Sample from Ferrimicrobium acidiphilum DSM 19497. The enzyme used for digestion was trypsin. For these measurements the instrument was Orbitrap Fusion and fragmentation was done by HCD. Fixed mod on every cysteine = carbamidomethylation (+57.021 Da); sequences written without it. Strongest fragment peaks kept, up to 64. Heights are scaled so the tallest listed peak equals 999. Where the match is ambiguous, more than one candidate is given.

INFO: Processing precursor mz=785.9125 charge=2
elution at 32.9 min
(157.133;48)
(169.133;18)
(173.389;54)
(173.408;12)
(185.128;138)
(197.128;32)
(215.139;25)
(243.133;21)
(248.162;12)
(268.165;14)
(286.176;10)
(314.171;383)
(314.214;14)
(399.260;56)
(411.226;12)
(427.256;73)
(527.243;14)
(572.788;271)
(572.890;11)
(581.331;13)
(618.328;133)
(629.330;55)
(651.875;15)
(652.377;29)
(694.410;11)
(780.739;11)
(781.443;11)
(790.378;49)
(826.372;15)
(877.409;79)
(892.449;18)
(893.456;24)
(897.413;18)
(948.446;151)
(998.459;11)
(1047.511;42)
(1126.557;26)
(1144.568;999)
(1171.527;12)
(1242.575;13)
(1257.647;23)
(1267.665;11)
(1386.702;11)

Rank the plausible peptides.
ALEIPVASGDPMAATK, probability 99%

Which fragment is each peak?
y2 248.162 | y6 618.328 | y8 790.378 | y9 877.409 | y10 948.446 | y11 1047.511 | y12 1144.568 | y12++ 572.788 | y13 1257.647 | y13++ 629.330 | y14 1386.702 | b2 185.128 | b3 314.171 | b4 427.256 | b7 694.410 | b8 781.443 | y12-H2O 1126.557 | a2 157.133 | a3 286.176 | a4 399.260 | int(PV-CO) 169.133 | int(PV) 197.128 | int(LE-CO) 215.139 | int(LE) 243.133 | int(PVA) 268.165 | int(PVASGD) 527.243

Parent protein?
Ycf48-like protein (hcf1364, A0A0D8FQT2), residues 385 to 400.

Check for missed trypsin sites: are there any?
No, none.

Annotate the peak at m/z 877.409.
The ion y9 gives the peak at m/z 877.409; it corresponds to the last 9 residues (SGDPMAATK), charge 1+.

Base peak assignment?
m/z 1144.568 is y12: the last 12 residues (PVASGDPMAATK), charge 1+.